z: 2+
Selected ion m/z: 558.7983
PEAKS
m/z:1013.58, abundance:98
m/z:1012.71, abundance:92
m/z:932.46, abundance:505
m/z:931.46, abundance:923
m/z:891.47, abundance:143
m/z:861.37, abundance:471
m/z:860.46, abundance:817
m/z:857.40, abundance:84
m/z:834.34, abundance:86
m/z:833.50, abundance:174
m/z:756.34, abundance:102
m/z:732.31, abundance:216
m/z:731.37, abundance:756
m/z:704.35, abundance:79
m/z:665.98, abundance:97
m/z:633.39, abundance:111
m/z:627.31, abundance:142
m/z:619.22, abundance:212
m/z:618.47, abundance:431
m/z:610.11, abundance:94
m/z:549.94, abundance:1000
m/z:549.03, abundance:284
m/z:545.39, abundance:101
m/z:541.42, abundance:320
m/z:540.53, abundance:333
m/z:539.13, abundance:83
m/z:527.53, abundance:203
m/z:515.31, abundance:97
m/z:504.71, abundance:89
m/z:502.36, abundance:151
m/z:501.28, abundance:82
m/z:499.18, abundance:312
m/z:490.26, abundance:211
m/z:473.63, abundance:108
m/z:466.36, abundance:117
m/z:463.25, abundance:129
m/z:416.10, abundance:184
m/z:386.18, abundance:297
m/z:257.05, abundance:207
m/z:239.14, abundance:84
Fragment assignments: 490.26: y4; 618.47: y5; 731.37: y6; 860.46: y7; 931.46: y8; 466.36: y8^2; 257.05: b3; 386.18: b4; 499.18: b5; 627.31: b6; 756.34: b7; 857.40: b8; 239.14: b3-H2O; 549.94: precursor-H2O^2; 732.31: y6 isotope; 861.37: y7 isotope; 932.46: y8 isotope
Match: NAAELQETLK (secure)
Molecular formula: C47H81N13O18; Theoretical neutral mass: 1115.5823 Da; Source protein: Clp R domain-containing protein (KP509_02G099200, A0A8T2VKI1); Species: Ceratopteris richardii; Neutral mass: 1115.582 Da

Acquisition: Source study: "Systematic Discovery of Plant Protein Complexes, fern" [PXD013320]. The sample analysed here came from Ceratopteris richardii. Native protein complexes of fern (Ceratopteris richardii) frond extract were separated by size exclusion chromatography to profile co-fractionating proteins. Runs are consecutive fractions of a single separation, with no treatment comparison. Sample conditions: run type: fraction series; material: frond extract; extract: native extract, size exclusion chromatography. Proteins were digested with trypsin. MS instrument: Orbitrap Fusion. Fragments were measured at unit resolution, so match them within 0.5 m/z.